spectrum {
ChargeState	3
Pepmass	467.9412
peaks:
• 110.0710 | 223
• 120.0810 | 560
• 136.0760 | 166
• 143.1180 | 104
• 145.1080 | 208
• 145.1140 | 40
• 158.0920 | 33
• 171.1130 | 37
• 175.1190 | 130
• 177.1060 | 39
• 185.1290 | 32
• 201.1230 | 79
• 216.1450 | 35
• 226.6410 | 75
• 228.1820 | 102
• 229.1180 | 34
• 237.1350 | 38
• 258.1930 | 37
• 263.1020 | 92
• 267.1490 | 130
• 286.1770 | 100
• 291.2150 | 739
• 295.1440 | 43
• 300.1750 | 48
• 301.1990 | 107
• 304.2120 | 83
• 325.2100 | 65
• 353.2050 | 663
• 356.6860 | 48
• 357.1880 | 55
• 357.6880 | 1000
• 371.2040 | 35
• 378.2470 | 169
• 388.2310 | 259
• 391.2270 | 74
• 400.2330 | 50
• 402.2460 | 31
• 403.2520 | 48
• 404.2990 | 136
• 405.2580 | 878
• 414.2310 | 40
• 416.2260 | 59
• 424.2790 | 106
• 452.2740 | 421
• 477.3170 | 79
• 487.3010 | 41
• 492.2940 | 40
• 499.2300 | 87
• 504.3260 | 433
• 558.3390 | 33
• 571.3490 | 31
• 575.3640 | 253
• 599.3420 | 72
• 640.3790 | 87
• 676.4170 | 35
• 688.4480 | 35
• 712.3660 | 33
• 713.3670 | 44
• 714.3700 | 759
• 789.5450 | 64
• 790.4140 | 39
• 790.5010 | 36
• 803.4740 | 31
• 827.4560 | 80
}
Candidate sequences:
#1 (+144.10)-AHVFDLAVNK(+144.10) (99%)
Modifications: an iTRAQ 4-plex tag on the N-terminus and an iTRAQ 4-plex tag on K10 | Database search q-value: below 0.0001 | Source protein: Dynein axonemal intermediate chain 1 (Dnai1, Q8C0M8) | Taxon: Mus musculus
Fragment annotation: [(110.0710, "imm. H"), (120.0810, "imm. F"), (143.1180, "int. AV-CO"), (145.1080, "whole tag"), (171.1130, "int. AV"), (177.1060, "b2^2+"), (185.1290, "int. LA"), (201.1230, "int. DL-CO"), (216.1450, "b1"), (226.6410, "b3^2+"), (229.1180, "int. DL"), (237.1350, "int. HV"), (263.1020, "int. FD"), (291.2150, "y1"), (300.1750, "b4^2+"), (325.2100, "a2"), (353.2050, "b2"), (357.6880, "b5^2+"), (388.2310, "y2-NH3"), (405.2580, "y2"), (414.2310, "b6^2+"), (424.2790, "a3"), (452.2740, "b3"), (487.3010, "y3-NH3"), (499.2300, "int. HVFD"), (504.3260, "y3"), (558.3390, "y4-NH3"), (571.3490, "a4"), (575.3640, "y4"), (599.3420, "b4"), (688.4480, "y5"), (714.3700, "b5"), (803.4740, "y6"), (827.4560, "b6")]

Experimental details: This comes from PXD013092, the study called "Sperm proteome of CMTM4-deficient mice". The sample was prepared from Mus musculus. Sample details: material: sperm; itraq mix: Cmtm4 knockout and wild type. The proteins underwent trypsin digestion. Recorded on Q Exactive.